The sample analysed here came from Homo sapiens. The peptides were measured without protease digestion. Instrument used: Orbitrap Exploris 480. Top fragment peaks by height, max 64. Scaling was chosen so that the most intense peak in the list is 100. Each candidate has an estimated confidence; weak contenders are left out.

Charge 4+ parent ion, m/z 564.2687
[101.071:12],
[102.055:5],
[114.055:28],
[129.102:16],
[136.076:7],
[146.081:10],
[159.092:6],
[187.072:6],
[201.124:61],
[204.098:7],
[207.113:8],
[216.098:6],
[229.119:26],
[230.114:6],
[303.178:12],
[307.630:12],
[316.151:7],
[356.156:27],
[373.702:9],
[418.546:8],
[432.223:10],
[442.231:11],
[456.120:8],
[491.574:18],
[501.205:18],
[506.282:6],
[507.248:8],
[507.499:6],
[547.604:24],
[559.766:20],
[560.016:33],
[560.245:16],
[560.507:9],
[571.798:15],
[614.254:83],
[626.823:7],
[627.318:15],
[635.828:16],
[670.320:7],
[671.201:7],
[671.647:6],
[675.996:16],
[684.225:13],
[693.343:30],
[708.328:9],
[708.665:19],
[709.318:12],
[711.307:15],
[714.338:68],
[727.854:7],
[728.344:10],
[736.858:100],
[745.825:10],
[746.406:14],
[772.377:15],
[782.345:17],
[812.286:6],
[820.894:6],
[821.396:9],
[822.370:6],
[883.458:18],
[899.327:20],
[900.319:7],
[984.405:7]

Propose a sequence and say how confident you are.
(ac)-ADNRDPASDQMKHWKEQR
Probability correct: 99%

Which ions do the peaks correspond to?
101.071 imm Q, 102.055 imm E, 114.055 b1, 159.092 imm W, 303.178 y2, 307.630 b5++, 356.156 b6++, 373.702 y5++, 432.223 y3, 442.231 y6++, 491.574 y11+++, 501.205 int DNRD, 506.282 y7++, 507.248 y16++++, 507.499 y16++++ iso1, 547.604 y13+++, 559.766 precursor-H2O++++, 560.016 precursor-NH3++++, 571.798 y8++, 614.254 b5, 626.823 y9-H2O++, 627.318 y9-NH3++, 635.828 y9++, 675.996 y16+++, 693.343 y10++, 711.307 b6, 714.338 y17+++, 727.854 y11-H2O++, 728.344 y11-NH3++, 736.858 y11++, 745.825 b13-H2O++, 772.377 y12++, 782.345 b7, 883.458 y6, 984.405 b9